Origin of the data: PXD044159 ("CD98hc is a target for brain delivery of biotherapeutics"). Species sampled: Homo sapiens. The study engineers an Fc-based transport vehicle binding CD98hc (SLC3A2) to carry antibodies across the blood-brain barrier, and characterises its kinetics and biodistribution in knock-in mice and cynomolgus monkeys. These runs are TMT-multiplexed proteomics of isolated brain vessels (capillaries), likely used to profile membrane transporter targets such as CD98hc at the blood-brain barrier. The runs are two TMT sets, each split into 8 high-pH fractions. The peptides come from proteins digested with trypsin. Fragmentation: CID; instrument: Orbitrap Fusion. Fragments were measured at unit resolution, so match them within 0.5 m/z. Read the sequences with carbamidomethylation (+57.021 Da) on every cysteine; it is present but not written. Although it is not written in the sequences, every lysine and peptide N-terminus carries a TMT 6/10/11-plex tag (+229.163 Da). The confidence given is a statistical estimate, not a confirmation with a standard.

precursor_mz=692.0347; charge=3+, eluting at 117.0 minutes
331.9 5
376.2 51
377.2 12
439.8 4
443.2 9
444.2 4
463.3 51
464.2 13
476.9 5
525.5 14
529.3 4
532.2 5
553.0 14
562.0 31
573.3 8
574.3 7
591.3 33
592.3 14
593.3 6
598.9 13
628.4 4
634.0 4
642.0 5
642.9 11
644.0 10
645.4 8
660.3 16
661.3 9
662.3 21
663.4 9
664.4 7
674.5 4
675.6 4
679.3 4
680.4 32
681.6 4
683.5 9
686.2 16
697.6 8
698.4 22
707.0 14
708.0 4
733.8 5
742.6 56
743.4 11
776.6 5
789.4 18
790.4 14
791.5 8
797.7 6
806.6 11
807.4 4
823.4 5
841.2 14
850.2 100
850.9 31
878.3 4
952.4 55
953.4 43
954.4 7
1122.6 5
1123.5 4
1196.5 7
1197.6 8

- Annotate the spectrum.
  376.2: y1; 463.3: y2; 591.3: y3; 662.3: y4; 878.3: y6; 439.8: y6^2; 1122.6: y8; 562.0: y8^2; 660.3: b4; 789.4: b5; 952.4: b6; 525.5: b7^2; 1196.5: b8; 598.9: b8^2; 707.0: b10^2; 742.6: b11^2; 806.6: b12^2; 850.2: b13^2; 573.3: y3-H2O; 645.4: y4-NH3; 553.0: y8-H2O^2; 686.2: parent-H2O^3; 377.2: y1 M+1; 464.2: y2 M+1; 592.3: y3 M+1; 661.3: b4 M+1; 663.4: y4 M+1; 1123.5: y8 M+1

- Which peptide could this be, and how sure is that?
  1. MVTVEYPFSEAQSK | 0.99